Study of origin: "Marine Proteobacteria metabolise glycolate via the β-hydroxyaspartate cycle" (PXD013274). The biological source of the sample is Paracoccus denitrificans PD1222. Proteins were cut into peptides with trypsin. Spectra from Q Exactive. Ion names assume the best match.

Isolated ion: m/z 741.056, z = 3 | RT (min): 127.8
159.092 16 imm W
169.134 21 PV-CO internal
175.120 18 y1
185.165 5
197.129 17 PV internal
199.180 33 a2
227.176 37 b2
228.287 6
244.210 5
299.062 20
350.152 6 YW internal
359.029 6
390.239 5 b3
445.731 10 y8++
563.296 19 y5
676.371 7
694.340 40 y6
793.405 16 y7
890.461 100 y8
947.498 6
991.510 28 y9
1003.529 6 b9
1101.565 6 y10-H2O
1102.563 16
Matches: {"LLYWAGLEGVQTPVMSGLMR": 0.90}
PTMs: none
Share of listed intensity explained: 84%
Backbone bonds with an ion: 9 of 19
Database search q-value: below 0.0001
Protein's organism: Paracoccus denitrificans
Observed mass: 2220.146 Da